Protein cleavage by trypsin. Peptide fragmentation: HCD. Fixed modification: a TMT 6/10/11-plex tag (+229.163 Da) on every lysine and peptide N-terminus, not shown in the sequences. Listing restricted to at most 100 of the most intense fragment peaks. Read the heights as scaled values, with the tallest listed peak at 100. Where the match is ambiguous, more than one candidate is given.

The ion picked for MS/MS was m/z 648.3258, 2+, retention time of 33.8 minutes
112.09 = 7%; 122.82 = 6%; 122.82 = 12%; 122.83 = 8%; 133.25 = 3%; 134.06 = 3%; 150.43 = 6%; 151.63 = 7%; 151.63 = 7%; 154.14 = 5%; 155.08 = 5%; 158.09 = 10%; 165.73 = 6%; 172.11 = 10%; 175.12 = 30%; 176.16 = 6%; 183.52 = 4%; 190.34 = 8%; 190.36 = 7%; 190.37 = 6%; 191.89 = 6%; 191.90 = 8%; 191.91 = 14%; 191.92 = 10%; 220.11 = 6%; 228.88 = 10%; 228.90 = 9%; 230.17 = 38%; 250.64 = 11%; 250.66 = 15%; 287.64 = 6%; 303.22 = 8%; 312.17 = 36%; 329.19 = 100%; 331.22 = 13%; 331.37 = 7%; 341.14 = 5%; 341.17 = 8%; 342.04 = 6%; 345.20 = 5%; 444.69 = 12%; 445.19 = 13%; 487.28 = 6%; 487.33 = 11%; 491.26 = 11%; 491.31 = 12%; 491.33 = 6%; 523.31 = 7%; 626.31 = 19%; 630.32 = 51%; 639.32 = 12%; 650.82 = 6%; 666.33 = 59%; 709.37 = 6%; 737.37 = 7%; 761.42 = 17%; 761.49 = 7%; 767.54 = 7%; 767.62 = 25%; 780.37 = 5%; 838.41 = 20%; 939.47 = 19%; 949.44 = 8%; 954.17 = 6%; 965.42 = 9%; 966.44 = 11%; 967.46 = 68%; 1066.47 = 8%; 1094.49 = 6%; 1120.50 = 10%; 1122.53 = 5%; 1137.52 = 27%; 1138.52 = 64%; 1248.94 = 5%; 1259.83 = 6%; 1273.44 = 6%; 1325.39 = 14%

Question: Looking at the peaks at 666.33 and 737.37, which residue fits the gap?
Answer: The step is 71.04; alanine (A) has residue mass 71.04 and matches it.

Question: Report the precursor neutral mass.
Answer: In daltons, 1294.637, from (m/z − 1.00728) × 2.

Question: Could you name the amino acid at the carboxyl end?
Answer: Arginine, symbol R.

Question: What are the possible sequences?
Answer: TGYDATEPGR (99%)

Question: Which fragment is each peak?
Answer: imm R-NH3 (112.09); int PG (155.08); y1-NH3 (158.09); y1 (175.12); cleaved tag (230.17); a1 (303.22); y3-NH3 (312.17); y3 (329.19); b1 (331.22); a3 (523.31); y6 (630.32); precursor-H2O²⁺ (639.32); b4 (666.33); a5 (709.37); b5 (737.37); b6 (838.41); a7 (939.47); b7-H2O (949.44); y9 (965.42); y9 13C (966.44); b7 (967.46)

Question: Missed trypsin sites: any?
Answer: It has none.